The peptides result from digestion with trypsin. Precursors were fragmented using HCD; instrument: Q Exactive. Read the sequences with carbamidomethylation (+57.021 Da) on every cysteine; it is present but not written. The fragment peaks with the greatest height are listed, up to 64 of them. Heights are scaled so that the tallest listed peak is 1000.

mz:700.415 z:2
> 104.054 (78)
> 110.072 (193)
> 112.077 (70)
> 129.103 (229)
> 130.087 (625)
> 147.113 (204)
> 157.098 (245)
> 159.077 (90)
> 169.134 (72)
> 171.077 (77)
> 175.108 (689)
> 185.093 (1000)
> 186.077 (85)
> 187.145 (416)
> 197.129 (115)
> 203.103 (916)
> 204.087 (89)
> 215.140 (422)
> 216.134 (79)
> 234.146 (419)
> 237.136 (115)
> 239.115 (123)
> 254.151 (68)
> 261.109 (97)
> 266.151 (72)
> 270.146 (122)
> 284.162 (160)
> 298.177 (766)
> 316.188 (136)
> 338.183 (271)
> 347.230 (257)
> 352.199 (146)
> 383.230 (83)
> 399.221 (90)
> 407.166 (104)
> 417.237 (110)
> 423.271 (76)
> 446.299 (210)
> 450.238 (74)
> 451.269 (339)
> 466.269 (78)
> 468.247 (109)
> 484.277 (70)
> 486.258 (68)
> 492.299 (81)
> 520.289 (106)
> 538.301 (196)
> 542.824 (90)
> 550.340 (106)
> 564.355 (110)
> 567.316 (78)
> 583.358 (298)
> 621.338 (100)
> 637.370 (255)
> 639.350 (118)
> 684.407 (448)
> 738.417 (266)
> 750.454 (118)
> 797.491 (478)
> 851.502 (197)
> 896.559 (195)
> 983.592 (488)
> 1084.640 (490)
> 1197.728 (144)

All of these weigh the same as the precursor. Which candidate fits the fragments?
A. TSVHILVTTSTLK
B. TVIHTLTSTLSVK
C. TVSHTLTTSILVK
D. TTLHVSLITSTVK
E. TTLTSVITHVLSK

(E)
The number of matched b and y ions is 5 for A, 3 for B, 2 for C, 8 for D and 16 for E.

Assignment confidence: almost certain, 99%
Fragment assignments: imm(H) (110.07) | y1-H2O (129.10) | y1-NH3 (130.09) | y1 (147.11) | a2 (175.11) | b2-H2O (185.09) | internal TL-CO (187.15) | internal TL-H2O (197.13) | b2 (203.10) | internal TL (215.14) | y2-H2O (216.13) | y2 (234.15) | internal HV (237.14) | internal TH (239.12) | b3-H2O (298.18) | b3 (316.19) | internal THV (338.18) | y3 (347.23) | internal ITH (352.20) | b4-H2O (399.22) | b4 (417.24) | y4 (446.30) | internal VITH (451.27) | b5-H2O (486.26) | y9²⁺ (492.30) | y10²⁺ (542.82) | y5 (583.36) | y6 (684.41) | y7 (797.49) | y8 (896.56) | y9 (983.59) | y10 (1084.64) | y11 (1197.73)